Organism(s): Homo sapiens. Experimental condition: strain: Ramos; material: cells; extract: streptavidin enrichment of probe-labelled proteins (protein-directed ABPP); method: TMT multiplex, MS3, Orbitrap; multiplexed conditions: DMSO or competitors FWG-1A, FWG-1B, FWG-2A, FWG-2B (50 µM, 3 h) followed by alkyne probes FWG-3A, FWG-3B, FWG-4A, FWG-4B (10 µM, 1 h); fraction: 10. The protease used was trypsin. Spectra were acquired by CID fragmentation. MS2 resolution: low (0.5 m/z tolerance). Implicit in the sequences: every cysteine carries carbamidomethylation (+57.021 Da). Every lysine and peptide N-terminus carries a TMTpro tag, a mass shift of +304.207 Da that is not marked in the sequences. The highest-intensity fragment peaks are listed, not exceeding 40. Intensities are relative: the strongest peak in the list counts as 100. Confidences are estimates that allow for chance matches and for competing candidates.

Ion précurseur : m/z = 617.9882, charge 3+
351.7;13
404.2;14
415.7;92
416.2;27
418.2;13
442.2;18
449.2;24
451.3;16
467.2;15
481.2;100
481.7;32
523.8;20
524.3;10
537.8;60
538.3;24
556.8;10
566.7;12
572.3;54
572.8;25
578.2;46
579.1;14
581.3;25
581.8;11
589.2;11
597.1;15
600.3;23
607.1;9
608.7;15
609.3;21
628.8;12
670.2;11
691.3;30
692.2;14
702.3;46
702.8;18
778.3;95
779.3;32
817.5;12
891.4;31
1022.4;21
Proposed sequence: HFLQMLSLENCR
Reliability: firm
Modified residues: only the fixed ones | Formula: C74[13C]7H131N21[15N]2O22S2 | Calculated mass: 1850.9456 Da | Mass error: -1.5 ppm | Share of listed intensity explained: 60% | Bond coverage: 9 of 11 | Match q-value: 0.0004 | Organism: Homo sapiens | Precursor neutral mass: 1850.943 Da | Order not shown by the fragments: N10-R12
Explained peaks:
- b3++, 351.7
- b4++, 415.7
- b1, 442.2
- y3, 449.2
- b5++, 481.2
- b6++, 537.8
- y9-H2O++, 566.7
- y4, 578.2
- y4 isotope, 579.1
- b7++, 581.3
- b2, 589.2
- y5, 691.3
- y5 isotope, 692.2
- b9++, 702.8
- y6, 778.3
- y6 isotope, 779.3
- y7, 891.4
- y8, 1022.4